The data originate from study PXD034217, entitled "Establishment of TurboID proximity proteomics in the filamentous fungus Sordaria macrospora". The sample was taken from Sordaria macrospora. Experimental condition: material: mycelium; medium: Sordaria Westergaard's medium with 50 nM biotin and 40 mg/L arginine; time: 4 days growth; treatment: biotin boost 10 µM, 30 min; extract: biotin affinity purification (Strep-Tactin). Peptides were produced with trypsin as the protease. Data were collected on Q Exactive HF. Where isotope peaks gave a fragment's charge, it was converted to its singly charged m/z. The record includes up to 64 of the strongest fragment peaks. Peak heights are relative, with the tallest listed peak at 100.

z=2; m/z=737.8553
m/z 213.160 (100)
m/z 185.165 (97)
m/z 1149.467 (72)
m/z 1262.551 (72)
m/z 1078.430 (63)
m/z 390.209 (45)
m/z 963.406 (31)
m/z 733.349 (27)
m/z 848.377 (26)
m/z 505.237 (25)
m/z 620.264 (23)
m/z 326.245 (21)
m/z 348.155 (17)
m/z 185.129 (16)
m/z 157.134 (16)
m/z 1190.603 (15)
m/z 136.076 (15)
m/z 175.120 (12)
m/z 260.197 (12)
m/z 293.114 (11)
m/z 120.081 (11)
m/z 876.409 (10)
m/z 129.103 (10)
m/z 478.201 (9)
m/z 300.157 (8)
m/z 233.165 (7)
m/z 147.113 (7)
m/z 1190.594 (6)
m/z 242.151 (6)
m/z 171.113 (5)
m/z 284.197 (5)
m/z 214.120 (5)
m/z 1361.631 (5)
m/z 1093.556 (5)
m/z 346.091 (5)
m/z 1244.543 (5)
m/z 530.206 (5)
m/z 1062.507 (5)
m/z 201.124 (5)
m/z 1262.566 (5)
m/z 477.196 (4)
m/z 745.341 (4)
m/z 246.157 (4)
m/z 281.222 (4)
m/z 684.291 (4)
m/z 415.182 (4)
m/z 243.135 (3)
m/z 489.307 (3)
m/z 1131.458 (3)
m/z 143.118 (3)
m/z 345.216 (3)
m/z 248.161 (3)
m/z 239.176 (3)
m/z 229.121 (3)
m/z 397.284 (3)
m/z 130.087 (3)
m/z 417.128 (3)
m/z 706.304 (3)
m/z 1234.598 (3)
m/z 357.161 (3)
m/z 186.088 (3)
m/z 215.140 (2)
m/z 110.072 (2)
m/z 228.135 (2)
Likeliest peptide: IVLADDDLDDGSAR
Conf.: 0.99
Formula: C60H99N17O26
Calculated mass: 1473.6947 Da
Precursor mass error: +0.9 ppm
Share of listed intensity explained: 76%
Bonds covered: 12 of 13
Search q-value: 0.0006
From protein: CDC48 protein (SMACR_00109, A0A8S8ZNS3)
Residues: 90-103
Organism: Sordaria macrospora
Precursor neutral mass: 1473.696 Da
Peptide ends: one end was not made by the enzyme
Peak labels:
int LA-CO 157.13
y1 175.12
int LA 185.13
a2 185.17
int DL-CO 201.12
b2 213.16
int DL 229.12
y2 246.16
int VLA 284.20
int LAD 300.16
b3 326.25
int DDD 346.09
y4 390.21
b4 397.28
int LADD 415.18
int ADDD 417.13
y5 505.24
y6 620.26
y7 733.35
y8 848.38
y9 963.41
y10 1078.43
y11-H2O 1131.46
y11 1149.47
y12-H2O 1244.54
y12 1262.55
y13 1361.63